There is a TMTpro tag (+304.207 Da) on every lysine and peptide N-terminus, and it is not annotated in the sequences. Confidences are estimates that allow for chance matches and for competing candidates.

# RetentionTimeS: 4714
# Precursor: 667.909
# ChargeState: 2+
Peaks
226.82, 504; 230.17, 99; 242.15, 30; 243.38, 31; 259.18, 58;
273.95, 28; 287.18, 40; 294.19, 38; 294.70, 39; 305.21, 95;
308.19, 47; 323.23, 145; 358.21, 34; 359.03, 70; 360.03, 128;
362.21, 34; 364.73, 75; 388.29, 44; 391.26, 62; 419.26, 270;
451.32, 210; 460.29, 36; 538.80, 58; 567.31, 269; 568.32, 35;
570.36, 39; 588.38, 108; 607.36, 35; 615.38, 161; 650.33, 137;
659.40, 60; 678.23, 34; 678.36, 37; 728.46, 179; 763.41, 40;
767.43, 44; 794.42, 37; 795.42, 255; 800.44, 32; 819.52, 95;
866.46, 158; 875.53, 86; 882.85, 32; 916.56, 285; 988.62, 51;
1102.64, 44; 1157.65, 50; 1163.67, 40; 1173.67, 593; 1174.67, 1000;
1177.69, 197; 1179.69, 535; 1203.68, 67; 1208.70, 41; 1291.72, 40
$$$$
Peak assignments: 460.29 [y4], 607.36 [y5], 916.56 [y8], 419.26 [b1], 615.38 [b3], 728.46 [b4], 875.53 [b5], 988.62 [b6], 391.26 [a1], 659.40 [parent-NH3²⁺], 305.21 [tag ion]
Interpretation: NPVIFLTAR - 0.99
Mods: only the fixed ones | Molecular formula: C56[13C]7H104N14[15N]2O15 | Calculated mass: 1333.8043 Da | Explained intensity: 19% | Bonds covered: 5 of 8 | Taxon: Bdellovibrio bacteriovorus | Residues the ladder does not order: P2-V3, T7-R9

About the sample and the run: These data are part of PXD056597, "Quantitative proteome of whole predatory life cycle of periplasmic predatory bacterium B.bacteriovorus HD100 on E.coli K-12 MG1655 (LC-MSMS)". Sample: Bdellovibrio bacteriovorus HD100. Conditions of this sample: strain: HD100 and K-12 MG1655; material: cell pellet; genotype: wild type; medium: Ca/HEPES buffer. The proteins underwent trypsin digestion. Mass spectrometer used: Orbitrap Fusion Lumos.